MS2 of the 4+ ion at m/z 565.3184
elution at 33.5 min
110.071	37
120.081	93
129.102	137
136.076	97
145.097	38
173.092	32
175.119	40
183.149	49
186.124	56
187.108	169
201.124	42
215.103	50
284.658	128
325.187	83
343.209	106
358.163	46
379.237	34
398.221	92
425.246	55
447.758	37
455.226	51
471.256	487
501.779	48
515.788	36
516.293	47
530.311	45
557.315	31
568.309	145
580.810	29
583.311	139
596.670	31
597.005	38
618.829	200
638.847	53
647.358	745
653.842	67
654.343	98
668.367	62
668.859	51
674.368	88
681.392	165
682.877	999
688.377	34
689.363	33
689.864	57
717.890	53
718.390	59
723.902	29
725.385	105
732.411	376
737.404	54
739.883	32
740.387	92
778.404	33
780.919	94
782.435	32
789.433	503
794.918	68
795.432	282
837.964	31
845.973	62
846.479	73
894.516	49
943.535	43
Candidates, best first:
  NKDIPLNVAYAMLNRRLEK - probable
Mods: none | Formula: C99H168N30O28S | Intensity explained: 67% | Bond coverage: 7 of 18 | Observed mass: 2257.244 Da
Fragment assignments: 682.877 is y11(2+) | 647.358 is y10(2+) | 789.433 is y13(2+) | 471.256 is b4 | 732.411 is y12(2+) | 795.432 is b7 | 681.392 is b6 | 568.309 is b5 | 129.102 is y1-H2O | 284.658 is b5(2+) | 136.076 is Y immonium | 780.919 is y13-NH3(2+) | 398.221 is b7(2+) | 674.368 is y11-NH3(2+) | 325.187 is int. PLN | 846.479 is y14(2+)+i | 845.973 is y14(2+) | 638.847 is y10-NH3(2+) | 530.311 is y8(2+) | 597.005 is y15(3+)+i | 447.758 is b8(2+) | 778.404 is b7-NH3 | 596.670 is y15(3+) | 557.315 is y9-NH3(2+) | 723.902 is y12-NH3(2+)

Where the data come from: In terms of species, the sample is from Akkermansia muciniphila ATCC BAA-835. Sample details: strain: MucT (ATCC BAA-835); material: cells; medium: basal medium; treatment: vehicle control; time: 21 h. Proteins were digested with trypsin. How were the spectra acquired? On Orbitrap Exploris 480, using HCD.